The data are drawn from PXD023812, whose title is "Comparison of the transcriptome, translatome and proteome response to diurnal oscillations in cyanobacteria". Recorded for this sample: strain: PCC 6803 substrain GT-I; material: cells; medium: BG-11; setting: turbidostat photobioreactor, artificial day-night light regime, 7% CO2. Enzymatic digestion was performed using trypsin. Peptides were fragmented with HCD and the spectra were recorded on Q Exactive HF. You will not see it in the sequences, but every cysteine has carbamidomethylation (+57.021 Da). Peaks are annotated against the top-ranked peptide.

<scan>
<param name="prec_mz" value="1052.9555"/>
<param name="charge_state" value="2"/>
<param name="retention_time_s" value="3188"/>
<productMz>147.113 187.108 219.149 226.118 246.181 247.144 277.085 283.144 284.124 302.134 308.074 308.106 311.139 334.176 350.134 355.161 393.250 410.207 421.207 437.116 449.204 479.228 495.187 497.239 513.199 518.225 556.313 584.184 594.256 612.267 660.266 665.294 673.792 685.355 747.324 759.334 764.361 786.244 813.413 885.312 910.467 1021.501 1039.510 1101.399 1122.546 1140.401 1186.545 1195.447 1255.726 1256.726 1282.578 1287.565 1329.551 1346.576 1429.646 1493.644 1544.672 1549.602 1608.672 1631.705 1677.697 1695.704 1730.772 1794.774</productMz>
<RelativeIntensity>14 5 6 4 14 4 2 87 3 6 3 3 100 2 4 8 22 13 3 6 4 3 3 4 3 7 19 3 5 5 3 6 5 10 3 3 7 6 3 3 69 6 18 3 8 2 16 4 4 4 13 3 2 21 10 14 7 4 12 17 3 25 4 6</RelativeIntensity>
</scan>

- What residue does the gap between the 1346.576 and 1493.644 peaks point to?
  The gap amounts to 147.068; the matching residue is phenylalanine (F) at residue mass 147.068.

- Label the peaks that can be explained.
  {"147.11": "y1", "187.11": "int(VS)", "219.15": "int(FV-CO)", "226.12": "int(PQ)", "246.18": "y2", "247.14": "int(FV)", "277.09": "int(M[Oxidation]E)", "283.14": "a2", "284.12": "int(VSD-H2O)", "302.13": "int(VSD)", "308.07": "int(CM[Oxidation])", "308.11": "int(FC)", "311.14": "b2", "334.18": "int(FVS)", "350.13": "int(SDF)", "355.16": "int(EPQ)", "393.25": "y3", "410.21": "b3", "437.12": "int(CM[Oxidation]E)", "449.20": "int(FVSD)", "479.23": "b4-H2O", "497.24": "b4", "518.23": "int(PQEY)", "556.31": "y4", "584.18": "int(FCM[Oxidation]E)", "594.26": "b5-H2O", "612.27": "b5", "665.29": "int(PQEYF)", "673.79": "y10(2+)", "685.36": "y5", "747.32": "y11(2+)", "759.33": "b6", "764.36": "int(PQEYFV)", "813.41": "y6", "910.47": "y7", "1021.50": "y8-H2O", "1039.51": "y8", "1122.55": "y9-CH4SO", "1186.55": "y9", "1195.45": "b9", "1282.58": "y10-CH4SO", "1329.55": "y10-NH3", "1346.58": "y10", "1429.65": "y11-CH4SO", "1493.64": "y11", "1544.67": "y12-CH4SO", "1549.60": "b12", "1608.67": "y12", "1631.71": "y13-CH4SO", "1677.70": "y13-H2O", "1695.70": "y13", "1730.77": "y14-CH4SO", "1794.77": "y14"}

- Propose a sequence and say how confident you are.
  YFVSDFCM[Oxidation]EPQEYFVK, 99%

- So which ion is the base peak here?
  It is b2 at m/z 311.139: the first 2 residues (YF), charge 1+.

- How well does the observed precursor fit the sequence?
  The computed m/z is 1052.9552; the error is therefore +0.3 ppm.

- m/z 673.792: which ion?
  The peak at m/z 673.792 comes from y10(2+), that is, the last 10 residues (CMEPQEYFVK), charge 2+.

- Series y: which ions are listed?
  y1, y2, y3, y4, y5, y6, y7, y8, y9, y10, y11, y12, y13 and y14.